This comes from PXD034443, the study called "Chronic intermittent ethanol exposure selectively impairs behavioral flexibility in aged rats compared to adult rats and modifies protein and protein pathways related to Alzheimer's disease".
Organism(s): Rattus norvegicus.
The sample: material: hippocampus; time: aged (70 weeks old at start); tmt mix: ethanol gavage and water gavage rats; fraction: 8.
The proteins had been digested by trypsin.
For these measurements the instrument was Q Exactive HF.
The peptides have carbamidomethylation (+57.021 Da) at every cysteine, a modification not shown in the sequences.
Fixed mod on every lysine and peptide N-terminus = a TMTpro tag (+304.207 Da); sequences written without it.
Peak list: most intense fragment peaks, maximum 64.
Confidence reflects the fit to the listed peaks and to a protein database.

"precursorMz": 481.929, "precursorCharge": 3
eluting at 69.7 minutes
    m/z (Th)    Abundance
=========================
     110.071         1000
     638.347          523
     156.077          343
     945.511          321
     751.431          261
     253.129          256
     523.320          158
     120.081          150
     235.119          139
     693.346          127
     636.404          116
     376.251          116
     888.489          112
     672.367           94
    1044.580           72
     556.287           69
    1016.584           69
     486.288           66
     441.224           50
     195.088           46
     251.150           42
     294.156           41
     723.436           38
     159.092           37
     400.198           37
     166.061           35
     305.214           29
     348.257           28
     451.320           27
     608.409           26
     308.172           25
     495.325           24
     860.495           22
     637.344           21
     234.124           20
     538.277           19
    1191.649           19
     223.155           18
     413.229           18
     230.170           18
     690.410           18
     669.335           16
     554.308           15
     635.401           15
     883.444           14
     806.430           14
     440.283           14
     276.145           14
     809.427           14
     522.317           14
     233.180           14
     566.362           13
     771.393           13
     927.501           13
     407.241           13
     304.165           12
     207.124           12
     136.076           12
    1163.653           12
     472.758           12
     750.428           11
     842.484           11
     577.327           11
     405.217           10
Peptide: AFDLHGVFPH
Assignment confidence: 0.99
Calculated mass: 1442.7631 Da; Matched intensity: 85%; Cleavages seen: 9 of 9; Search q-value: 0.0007; Neutral mass: 1442.765 Da; Stretches of unproven order: none
Assignments: {"imm(H)": 110.071, "imm(F)": 120.081, "y1+": 156.077, "internal HG": 195.088, "internal LH-CO": 223.155, "y2-H2O+": 235.119, "internal LH": 251.150, "y2+": 253.129, "internal HGV": 294.156, "internal GVF": 304.165, "tag ion": 305.214, "internal LHG": 308.172, "a1+": 348.257, "b1+": 376.251, "y3+": 400.198, "internal LHGV": 407.241, "internal HGVF": 441.224, "a2+": 495.325, "b2+": 523.320, "y5+": 556.287, "b3+": 638.347, "y6+": 693.346, "a4+": 723.436, "b4+": 751.431, "y7+": 806.430, "a5+": 860.495, "b5+": 888.489, "b6-H2O+": 927.501, "b6+": 945.511, "a7+": 1016.584, "b7+": 1044.580, "a8+": 1163.653, "b8+": 1191.649}